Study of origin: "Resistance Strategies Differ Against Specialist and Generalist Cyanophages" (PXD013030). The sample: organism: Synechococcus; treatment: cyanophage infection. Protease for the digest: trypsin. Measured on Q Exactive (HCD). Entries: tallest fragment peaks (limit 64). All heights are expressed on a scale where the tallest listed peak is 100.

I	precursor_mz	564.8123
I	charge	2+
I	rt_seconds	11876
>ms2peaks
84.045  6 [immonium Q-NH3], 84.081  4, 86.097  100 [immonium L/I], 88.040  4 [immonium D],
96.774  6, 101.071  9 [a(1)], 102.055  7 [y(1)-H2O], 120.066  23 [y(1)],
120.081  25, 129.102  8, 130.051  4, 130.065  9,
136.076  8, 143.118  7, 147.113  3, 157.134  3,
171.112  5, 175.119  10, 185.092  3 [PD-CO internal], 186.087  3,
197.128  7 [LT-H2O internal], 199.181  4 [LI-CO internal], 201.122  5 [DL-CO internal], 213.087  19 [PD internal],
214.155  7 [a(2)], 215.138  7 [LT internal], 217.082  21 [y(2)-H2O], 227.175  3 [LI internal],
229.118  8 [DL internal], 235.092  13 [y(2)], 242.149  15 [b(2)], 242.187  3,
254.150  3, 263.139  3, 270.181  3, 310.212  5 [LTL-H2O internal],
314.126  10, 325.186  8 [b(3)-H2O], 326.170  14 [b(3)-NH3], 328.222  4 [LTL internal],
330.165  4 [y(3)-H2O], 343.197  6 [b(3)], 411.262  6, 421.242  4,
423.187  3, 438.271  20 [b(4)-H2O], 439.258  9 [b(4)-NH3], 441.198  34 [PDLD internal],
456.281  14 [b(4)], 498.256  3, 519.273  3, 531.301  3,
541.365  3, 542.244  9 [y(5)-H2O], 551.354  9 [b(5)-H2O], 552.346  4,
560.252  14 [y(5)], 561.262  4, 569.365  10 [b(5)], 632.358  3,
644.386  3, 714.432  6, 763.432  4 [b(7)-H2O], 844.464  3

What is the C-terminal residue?
Threonine, T.

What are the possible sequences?
QLTLIPDLDT (99%)

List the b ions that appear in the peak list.
b2, b3, b4 and b5.

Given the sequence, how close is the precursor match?
Compared with the calculated m/z (564.8110), the error amounts to +2.3 ppm.

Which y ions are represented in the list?
y1, y2 and y5.

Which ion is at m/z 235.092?
The peak at m/z 235.092 is the ion y(2), which here means the last 2 residues (DT), charge 1+.